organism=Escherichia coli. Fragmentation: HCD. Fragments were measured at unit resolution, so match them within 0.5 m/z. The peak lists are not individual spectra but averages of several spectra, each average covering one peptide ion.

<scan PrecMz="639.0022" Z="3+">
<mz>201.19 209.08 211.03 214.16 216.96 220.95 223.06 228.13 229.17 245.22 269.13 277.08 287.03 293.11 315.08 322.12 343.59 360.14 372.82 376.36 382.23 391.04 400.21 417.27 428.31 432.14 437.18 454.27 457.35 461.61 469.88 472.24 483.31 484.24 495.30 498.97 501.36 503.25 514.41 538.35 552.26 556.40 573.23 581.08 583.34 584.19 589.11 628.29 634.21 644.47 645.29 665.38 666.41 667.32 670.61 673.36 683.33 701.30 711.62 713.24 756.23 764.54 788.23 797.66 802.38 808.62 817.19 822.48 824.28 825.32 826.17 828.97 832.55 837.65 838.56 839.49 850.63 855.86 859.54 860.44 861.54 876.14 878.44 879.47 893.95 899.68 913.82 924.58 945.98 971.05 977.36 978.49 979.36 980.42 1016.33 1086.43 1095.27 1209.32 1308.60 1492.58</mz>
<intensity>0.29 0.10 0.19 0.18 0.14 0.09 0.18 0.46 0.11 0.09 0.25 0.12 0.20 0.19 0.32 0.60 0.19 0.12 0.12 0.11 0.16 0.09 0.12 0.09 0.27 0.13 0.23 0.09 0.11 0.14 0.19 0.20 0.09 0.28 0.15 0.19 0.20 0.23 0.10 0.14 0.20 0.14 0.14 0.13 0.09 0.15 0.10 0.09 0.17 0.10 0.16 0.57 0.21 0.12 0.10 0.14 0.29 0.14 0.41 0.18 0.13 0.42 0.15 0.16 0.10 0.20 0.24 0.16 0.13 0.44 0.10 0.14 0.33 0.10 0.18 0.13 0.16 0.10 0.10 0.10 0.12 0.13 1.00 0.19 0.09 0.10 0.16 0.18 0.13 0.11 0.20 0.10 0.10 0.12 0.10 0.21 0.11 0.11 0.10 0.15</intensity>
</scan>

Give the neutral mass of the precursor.
Result 1913.985 Da; calc: (m/z − 1.00728) × 3.

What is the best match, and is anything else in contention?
{"VQPITGDNIVNVLDDFR": "high, 99%"}

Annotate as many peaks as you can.
y2 (322.12); y3 (437.18); y4 (552.26); y5 (665.38); y6 (764.54); y7 (878.44); y8 (977.36); b2 (228.13); b7 (711.62); b8 (825.32); b9(2+) (469.88); b15(2+) (797.66); y7-H2O (860.44); y5 isotope (666.41); b8 isotope (826.17); y7 isotope (879.47); y8 isotope (978.49)

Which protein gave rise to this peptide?
Uncharacterized tRNA/rRNA methyltransferase YfiF (yfiF, P0AGJ5), residues 250 to 266.